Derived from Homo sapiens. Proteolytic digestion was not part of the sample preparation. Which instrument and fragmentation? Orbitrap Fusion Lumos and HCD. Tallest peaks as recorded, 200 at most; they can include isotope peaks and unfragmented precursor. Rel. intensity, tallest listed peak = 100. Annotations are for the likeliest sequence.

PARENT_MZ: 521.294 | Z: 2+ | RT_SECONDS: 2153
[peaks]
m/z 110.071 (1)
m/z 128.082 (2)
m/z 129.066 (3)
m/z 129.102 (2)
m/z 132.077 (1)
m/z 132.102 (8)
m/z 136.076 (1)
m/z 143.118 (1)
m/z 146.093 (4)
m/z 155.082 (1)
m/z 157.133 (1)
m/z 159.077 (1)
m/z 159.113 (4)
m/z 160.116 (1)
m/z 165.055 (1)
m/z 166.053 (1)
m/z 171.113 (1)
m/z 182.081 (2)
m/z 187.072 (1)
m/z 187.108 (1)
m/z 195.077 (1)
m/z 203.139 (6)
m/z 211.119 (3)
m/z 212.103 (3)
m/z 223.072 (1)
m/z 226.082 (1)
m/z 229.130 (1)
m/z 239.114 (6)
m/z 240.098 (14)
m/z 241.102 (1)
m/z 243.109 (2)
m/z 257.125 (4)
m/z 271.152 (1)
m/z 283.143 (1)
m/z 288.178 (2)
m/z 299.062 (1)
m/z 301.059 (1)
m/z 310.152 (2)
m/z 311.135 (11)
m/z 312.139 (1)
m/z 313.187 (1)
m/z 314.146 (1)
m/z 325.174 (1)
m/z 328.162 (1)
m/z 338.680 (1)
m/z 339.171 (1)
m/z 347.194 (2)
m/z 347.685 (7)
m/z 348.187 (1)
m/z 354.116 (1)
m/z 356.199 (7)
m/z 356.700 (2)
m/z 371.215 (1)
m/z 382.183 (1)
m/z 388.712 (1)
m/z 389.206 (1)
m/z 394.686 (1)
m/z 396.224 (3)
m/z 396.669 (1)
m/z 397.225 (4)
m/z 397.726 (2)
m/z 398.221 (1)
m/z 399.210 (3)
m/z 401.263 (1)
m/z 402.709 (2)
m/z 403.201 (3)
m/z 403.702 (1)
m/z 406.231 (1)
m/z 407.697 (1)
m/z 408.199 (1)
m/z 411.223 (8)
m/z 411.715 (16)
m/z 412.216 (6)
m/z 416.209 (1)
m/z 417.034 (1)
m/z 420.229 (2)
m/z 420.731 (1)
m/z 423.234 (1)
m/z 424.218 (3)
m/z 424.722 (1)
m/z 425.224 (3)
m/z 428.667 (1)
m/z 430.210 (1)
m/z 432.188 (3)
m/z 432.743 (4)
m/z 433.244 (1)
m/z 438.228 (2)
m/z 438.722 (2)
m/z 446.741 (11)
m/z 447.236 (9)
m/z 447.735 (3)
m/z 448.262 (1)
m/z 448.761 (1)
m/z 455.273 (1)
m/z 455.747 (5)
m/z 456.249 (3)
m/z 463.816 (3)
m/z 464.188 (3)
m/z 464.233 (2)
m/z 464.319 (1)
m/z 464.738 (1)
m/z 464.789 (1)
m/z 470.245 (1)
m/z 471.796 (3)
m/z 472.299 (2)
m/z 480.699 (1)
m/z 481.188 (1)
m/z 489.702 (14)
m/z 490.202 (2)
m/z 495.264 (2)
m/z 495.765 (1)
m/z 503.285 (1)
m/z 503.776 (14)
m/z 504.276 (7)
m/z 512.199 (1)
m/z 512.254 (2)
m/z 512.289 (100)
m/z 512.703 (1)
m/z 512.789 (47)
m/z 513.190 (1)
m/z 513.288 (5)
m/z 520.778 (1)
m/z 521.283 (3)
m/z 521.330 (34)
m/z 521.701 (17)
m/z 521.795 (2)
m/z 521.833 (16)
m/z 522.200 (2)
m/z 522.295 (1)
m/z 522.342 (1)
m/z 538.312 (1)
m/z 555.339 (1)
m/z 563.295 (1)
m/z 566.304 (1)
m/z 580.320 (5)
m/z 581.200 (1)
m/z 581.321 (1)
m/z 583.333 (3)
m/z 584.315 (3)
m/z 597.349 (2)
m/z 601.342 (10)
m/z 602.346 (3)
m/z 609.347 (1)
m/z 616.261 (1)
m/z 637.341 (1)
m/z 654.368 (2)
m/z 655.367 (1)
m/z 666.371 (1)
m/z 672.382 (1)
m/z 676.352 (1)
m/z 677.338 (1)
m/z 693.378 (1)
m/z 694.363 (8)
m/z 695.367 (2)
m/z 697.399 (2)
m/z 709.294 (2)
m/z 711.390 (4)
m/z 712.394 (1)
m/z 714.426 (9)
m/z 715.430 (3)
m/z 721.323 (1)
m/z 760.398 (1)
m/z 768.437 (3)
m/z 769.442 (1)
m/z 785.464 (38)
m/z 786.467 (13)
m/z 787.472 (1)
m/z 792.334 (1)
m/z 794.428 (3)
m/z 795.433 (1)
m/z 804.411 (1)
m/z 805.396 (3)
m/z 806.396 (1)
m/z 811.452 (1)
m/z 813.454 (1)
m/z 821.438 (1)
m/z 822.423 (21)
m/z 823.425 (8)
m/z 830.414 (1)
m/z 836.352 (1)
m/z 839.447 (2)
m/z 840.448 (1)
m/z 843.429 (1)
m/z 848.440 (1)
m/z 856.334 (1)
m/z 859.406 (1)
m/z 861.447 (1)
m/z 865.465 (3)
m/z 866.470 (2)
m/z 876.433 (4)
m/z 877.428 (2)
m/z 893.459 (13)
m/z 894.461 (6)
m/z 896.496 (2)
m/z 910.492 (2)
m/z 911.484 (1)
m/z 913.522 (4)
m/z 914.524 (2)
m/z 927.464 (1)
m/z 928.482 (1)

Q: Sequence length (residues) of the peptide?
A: Length: 9 residues.

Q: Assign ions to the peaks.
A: {"132.102": "y(1)", "203.139": "y(2)", "601.342": "y(5)", "714.426": "y(6)", "785.464": "y(7)", "913.522": "y(8)", "257.125": "b(2)", "328.162": "b(3)", "597.349": "b(5)", "711.390": "b(6)", "356.199": "b(6)++", "839.447": "b(7)", "420.229": "b(7)++", "910.492": "b(8)", "455.747": "b(8)++", "313.187": "y(3)-H2O", "584.315": "y(5)-NH3", "697.399": "y(6)-NH3", "768.437": "y(7)-NH3", "896.496": "y(8)-NH3", "239.114": "b(2)-H2O", "240.098": "b(2)-NH3", "310.152": "b(3)-H2O", "311.135": "b(3)-NH3", "423.234": "b(4)-H2O", "424.218": "b(4)-NH3", "580.320": "b(5)-NH3", "693.378": "b(6)-H2O", "694.363": "b(6)-NH3", "347.194": "b(6)-H2O++", "347.685": "b(6)-NH3++", "821.438": "b(7)-H2O", "822.423": "b(7)-NH3", "411.223": "b(7)-H2O++", "411.715": "b(7)-NH3++", "893.459": "b(8)-NH3", "446.741": "b(8)-H2O++", "447.236": "b(8)-NH3++", "229.130": "a(2)", "811.452": "a(7)", "512.289": "p-H2O++", "243.109": "internal NQ", "271.152": "internal RN", "314.146": "internal NQA", "399.210": "internal RNQ", "455.273": "internal ALRN", "470.245": "internal RNQA", "241.102": "b(2)-NH3 iso1", "312.139": "b(3)-NH3 iso1", "348.187": "b(6)-NH3++ iso1", "356.700": "b(6)++ iso1", "412.216": "b(7)-NH3++ iso1", "420.731": "b(7)++ iso1", "447.735": "b(8)-NH3++ iso1", "456.249": "b(8)++ iso1", "512.789": "p-H2O++ iso1", "513.288": "p-H2O++ iso2", "581.321": "b(5)-NH3 iso1", "602.346": "y(5) iso1", "695.367": "b(6)-NH3 iso1", "712.394": "b(6) iso1", "715.430": "y(6) iso1", "769.442": "y(7)-NH3 iso1", "786.467": "y(7) iso1", "787.472": "y(7) iso2", "823.425": "b(7)-NH3 iso1", "840.448": "b(7) iso1", "894.461": "b(8)-NH3 iso1", "914.524": "y(8) iso1"}

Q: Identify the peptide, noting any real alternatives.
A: QQALRNQAL (very high)

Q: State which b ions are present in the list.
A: b2, b3, b5, b6, b7 and b8.

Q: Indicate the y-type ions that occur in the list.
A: y1, y2, y5, y6, y7 and y8.

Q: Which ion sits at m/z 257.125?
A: m/z 257.125 is identified as b(2), representing the first 2 residues (QQ), charge 1+.

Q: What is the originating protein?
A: Inter-alpha-trypsin inhibitor heavy chain H4 (ITIH4, Q14624), residues 568 to 576.